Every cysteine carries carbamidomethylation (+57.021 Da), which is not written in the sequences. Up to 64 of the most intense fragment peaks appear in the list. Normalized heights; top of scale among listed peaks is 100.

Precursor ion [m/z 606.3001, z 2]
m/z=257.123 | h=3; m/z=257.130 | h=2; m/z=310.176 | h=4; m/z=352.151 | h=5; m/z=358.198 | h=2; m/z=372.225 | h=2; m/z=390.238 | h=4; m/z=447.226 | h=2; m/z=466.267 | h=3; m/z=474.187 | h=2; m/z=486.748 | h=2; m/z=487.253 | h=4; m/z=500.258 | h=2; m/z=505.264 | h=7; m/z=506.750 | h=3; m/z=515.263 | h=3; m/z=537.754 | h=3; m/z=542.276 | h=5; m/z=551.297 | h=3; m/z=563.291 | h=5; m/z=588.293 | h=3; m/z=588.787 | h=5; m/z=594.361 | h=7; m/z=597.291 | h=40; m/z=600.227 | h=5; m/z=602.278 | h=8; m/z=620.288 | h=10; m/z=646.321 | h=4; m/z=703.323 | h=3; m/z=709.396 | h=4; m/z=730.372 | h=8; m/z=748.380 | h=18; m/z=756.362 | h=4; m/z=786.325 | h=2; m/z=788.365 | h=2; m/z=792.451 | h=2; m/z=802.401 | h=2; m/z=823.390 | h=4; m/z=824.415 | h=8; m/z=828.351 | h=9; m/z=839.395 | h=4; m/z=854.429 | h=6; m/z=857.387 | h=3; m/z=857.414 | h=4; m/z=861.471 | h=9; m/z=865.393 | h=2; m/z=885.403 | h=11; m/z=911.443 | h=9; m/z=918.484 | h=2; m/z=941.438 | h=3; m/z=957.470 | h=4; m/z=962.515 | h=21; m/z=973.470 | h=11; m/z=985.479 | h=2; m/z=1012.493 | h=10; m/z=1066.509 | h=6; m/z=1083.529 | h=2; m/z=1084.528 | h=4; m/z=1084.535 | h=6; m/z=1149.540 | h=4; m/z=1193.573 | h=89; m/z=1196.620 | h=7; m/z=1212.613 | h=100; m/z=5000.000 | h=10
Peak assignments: 310.18 -> y2, 447.23 -> y8-H2O²⁺, 466.27 -> y4, 506.75 -> y9²⁺, 542.28 -> y10²⁺, 594.36 -> y5, 597.29 -> precursor-H2O²⁺, 600.23 -> b6-H2O, 709.40 -> y6, 786.33 -> b8-NH3, 824.42 -> y7, 885.40 -> b9-NH3, 911.44 -> y8, 1012.49 -> y9, 1066.51 -> y10-NH3, 1083.53 -> y10
Match: QATSDDKGVYK [confident]
Backbone bonds with an ion: 8 of 10
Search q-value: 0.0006
Observed mass: 1210.586 Da

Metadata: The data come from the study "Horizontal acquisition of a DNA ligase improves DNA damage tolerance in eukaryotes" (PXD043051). Organism: Adineta vaga. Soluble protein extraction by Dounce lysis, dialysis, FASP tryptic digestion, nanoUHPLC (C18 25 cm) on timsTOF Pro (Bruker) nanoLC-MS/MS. The sample: material: whole animal soluble protein extract. Proteolysis: trypsin. Instrument | timsTOF Pro.